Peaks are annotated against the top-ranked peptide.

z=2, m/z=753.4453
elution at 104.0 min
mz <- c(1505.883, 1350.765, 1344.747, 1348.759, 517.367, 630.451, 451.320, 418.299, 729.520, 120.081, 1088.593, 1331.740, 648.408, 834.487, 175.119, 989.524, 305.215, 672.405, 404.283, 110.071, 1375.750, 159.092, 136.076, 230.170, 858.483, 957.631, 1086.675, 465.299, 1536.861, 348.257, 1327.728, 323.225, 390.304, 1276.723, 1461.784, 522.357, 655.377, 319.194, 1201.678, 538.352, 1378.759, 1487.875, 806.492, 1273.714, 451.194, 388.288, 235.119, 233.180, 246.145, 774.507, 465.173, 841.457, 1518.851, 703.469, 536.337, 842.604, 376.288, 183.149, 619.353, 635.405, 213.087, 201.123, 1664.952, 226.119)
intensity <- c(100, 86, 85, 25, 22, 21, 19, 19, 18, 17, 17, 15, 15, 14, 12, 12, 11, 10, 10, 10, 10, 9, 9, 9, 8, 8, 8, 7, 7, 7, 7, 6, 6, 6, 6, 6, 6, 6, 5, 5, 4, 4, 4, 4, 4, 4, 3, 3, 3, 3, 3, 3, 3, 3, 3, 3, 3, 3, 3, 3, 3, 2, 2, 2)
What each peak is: 175.119 -> y(1) +R, 672.405 -> y(6), 858.483 -> y(7) +W, 989.524 -> y(8) +M, 1088.593 -> y(9) +V, 418.299 -> b(1) +(tmtpro)-L, 517.367 -> b(2) +V, 648.408 -> b(3) +M, 834.487 -> b(4) +W, 655.377 -> y(6)-NH3, 841.457 -> y(7)-NH3, 390.304 -> a(1), 806.492 -> a(4), 1505.883 -> p, 159.092 -> imm. W, 305.215 -> tag ion
Possible identities:
1. (tmtpro)-LVMWPLSSLR (0.99)
PTMs: a TMTpro tag on the N-terminus; Monoisotopic mass: 1504.8760 Da; Backbone bonds with an ion: 5 of 9; Precursor neutral mass: 1504.876 Da

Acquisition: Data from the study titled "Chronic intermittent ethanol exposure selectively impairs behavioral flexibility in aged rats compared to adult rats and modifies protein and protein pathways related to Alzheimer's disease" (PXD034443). Sample source (organism): Rattus norvegicus. Conditions of this sample: material: hippocampus; time: young adult (8 weeks old at start); tmt mix: ethanol gavage and water gavage rats; fraction: 7. The digesting enzyme was trypsin. Source instrument: Q Exactive HF.